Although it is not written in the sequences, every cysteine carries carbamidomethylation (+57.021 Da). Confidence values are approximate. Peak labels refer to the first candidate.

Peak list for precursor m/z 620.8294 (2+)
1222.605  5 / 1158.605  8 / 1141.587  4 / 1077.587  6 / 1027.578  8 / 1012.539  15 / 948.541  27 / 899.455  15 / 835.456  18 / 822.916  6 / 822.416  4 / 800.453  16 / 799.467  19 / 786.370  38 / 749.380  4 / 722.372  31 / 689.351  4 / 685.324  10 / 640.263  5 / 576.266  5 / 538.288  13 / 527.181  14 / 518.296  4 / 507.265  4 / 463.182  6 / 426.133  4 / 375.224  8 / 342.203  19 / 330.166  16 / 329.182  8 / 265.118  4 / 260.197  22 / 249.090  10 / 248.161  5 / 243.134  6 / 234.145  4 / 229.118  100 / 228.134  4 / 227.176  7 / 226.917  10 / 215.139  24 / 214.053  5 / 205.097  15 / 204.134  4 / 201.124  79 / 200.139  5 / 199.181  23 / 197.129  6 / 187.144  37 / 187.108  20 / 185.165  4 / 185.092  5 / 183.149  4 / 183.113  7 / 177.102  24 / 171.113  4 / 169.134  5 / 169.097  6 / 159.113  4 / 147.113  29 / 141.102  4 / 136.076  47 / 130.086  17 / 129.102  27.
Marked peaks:
y1-18	129.10
y1-17	130.09
Imm-Y	136.08
y1	147.11
int(IT-28)	187.14
int(IT-18)	197.13
int(LI-28)	199.18
a2	201.12
int(IT)	215.14
int(LI)	227.18
b2	229.12
int(EL)	243.13
int(TM[Oxidation])	249.09
y2	260.20
b3	342.20
y3	375.22
int(M[Oxidation]YD)	426.13
int(TM[Oxidation]YD)	527.18
y4	538.29
y5	685.32
y6-64	722.37
y6	786.37
y7-64	835.46
y7	899.46
y8-64	948.54
y8	1012.54
y9-64	1077.59
y9	1141.59
Best candidate: VELITM[Oxidation]YDLK (confident, 99%)
Mods: oxidation on M6
Formula: C56H93N11O18S
Calculated mass: 1239.6421 Da
Intensity explained: 71%
Backbone bonds with an ion: 9 of 9
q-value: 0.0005
From protein: G protein-coupled receptor kinase (Q9N2R0)
Order taken from the database: none

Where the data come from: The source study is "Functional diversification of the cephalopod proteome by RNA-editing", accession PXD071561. Sample: Doryteuthis pealeii. Digestion protease: trypsin. Fragment spectra were generated by HCD and measured on Orbitrap Exploris 480.